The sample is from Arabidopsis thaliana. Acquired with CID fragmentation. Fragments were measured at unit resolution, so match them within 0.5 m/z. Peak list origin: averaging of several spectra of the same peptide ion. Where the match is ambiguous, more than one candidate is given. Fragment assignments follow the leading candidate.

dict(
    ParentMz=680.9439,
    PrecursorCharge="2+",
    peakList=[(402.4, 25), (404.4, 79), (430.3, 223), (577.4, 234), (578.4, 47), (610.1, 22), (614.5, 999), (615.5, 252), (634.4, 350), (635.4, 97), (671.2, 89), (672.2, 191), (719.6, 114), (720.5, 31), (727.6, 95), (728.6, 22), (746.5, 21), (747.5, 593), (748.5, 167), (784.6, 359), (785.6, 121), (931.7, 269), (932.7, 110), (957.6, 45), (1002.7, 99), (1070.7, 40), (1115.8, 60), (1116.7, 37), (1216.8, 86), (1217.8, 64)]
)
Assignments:
ion	m/z
y2	404.4
y4	614.5
y5	727.6
y6	784.6
y7	931.7
y8	1002.7
y9	1115.8
b3	430.3
b4	577.4
b5	634.4
b6	747.5
b8	957.6
b9	1070.7
a3	402.4
a6	719.6
prec-18^2+	672.2
b4 isotope	578.4
y4 isotope	615.5
b5 isotope	635.4
y5 isotope	728.6
b6 isotope	748.5
y6 isotope	785.6
y7 isotope	932.7
y9 isotope	1116.7
Candidate: [+144.1021]-TLAFGIPIIK[+144.1021] - 99%
Formula: C61[13C]6H113N13[15N]2O14
Monoisotopic mass: 1359.8733 Da
Cleavages seen: 8 of 9
Source protein: DEAD-box ATP-dependent RNA helicase 3, chloroplastic (RH3, Q8L7S8)
Position in protein: 153-162